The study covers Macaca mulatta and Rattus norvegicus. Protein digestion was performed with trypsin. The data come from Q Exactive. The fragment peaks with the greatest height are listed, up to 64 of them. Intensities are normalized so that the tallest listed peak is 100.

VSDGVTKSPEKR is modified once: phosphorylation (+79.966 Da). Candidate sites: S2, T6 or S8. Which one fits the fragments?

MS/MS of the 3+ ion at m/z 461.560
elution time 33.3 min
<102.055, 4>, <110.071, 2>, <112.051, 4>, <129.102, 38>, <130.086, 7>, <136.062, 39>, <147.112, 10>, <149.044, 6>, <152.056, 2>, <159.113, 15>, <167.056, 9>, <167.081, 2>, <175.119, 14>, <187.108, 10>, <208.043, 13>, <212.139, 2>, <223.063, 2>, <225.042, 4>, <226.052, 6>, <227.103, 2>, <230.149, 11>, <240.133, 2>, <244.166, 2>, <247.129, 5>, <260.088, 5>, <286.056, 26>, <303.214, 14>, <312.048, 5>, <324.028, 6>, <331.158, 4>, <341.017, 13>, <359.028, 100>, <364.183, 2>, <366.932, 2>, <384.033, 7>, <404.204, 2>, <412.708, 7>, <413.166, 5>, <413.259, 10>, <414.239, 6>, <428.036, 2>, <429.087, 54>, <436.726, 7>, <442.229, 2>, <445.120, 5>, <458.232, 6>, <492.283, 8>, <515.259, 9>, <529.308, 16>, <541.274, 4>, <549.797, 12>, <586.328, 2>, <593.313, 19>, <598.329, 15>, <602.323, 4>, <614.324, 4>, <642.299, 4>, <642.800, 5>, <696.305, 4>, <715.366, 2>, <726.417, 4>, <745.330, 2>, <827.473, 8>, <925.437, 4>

Modification site S8, peptide VSDGVTKS[Phospho]PEKR. Take y(6)++ at 412.708 and y(5) at 696.305: this evidence fits S8 and not T6. Evidence: b(2) at 187.108, y(6)++ at 412.708 and y(9)++ at 541.274. Fits S8. Does not fit S2.

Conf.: 99%
Ions assigned: 593.313 [y(11)-H3PO4++] | 529.308 [y(4)] | 598.329 [y(5)-H3PO4] | 159.113 [a(2)] | 303.214 [y(2)] | 175.119 [y(1)] | 549.797 [y(10)-H3PO4++] | 187.108 [b(2)] | 492.283 [y(9)-H3PO4++] | 827.473 [y(7)-H3PO4] | 412.708 [y(6)++] | 414.239 [y(3)-H2O] | 642.800 [y(11)++ isotope] | 260.088 [internal SDG] | 642.299 [y(11)++] | 541.274 [y(9)++] | 925.437 [y(7)] | 726.417 [y(6)-H3PO4] | 102.055 [imm(E)] | 696.305 [y(5)]